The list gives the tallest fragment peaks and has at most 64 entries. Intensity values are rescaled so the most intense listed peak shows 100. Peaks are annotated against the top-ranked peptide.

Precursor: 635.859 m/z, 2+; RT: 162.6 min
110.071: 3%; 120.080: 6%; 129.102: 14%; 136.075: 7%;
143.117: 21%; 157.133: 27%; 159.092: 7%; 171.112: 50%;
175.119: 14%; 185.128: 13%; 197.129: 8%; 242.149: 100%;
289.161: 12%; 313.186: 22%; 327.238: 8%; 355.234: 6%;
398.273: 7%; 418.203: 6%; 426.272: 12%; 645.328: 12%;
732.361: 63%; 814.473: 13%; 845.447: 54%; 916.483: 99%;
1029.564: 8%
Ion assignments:
175.12,y1 +R
289.16,y3 +GG
418.20,y4 +E
645.33,y6 +NL
732.36,y7 +S
845.45,y8 +L
916.48,y9 +A
1029.56,y10 +I
171.11,b2 +GL
242.15,b3 +A
355.23,b4 +I
426.27,b5 +A
143.12,a2
327.24,a4
398.27,a5
157.13,internal-LA-CO
185.13,internal-LA
Interpretation: GLAIALSNLEGGR (prob. 99%)
PTMs: none
Explained intensity: 86%
Backbone bonds with an ion: 9 of 12
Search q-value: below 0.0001
Source protein: 3-sulfinopropanoyl-CoA desulfinase (PP_3492, Q88H69)
Protein positions: 232-244
Measured neutral mass: 1269.703 Da

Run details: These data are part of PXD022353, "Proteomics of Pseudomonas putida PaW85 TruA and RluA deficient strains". Sample origin: Pseudomonas putida KT2440. The sample: strain: PaW85 (KT2440 isogenic); material: whole cells; genotype: wild type; medium: M9 glucose + casamino acids; time: mid-log phase. Enzymatic digestion was performed using trypsin. Recorded on LTQ Orbitrap XL.